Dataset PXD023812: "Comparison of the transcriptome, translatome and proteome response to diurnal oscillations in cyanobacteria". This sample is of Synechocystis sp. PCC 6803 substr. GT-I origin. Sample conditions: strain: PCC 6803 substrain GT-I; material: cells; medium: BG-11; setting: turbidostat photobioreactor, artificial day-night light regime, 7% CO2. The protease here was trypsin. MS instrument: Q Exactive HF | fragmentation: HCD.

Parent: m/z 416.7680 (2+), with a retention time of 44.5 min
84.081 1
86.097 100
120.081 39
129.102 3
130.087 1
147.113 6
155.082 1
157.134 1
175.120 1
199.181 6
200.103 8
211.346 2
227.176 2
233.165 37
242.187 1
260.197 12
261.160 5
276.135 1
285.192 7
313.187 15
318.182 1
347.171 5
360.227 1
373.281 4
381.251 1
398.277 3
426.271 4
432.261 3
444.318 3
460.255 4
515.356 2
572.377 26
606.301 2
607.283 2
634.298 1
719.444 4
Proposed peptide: LFGAAILK
Est. probability: 0.99
Formula: C41H69N9O9 | Calculated monoisotopic mass: 831.5218 Da | Explained intensity: 92% | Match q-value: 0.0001 | Observed mass: 831.521 Da
Interpreted peaks:
* 86.10 = immonium L/I
* 120.08 = immonium F
* 233.17 = a2
* 572.38 = y6
* 313.19 = GAAI internal
* 260.20 = y2
* 200.10 = GAA internal
* 199.18 = IL-28 internal
* 147.11 = y1
* 261.16 = b2
* 347.17 = FGAA internal
* 719.44 = y7
* 460.26 = b5
* 373.28 = y3
* 129.10 = y1-18
* 444.32 = y4
* 432.26 = a5
* 515.36 = y5
* 227.18 = IL internal
* 318.18 = b3
* 242.19 = y2-18
* 276.14 = FGA internal
* 130.09 = y1-17
* 360.23 = y7^2
* 84.08 = immonium K-17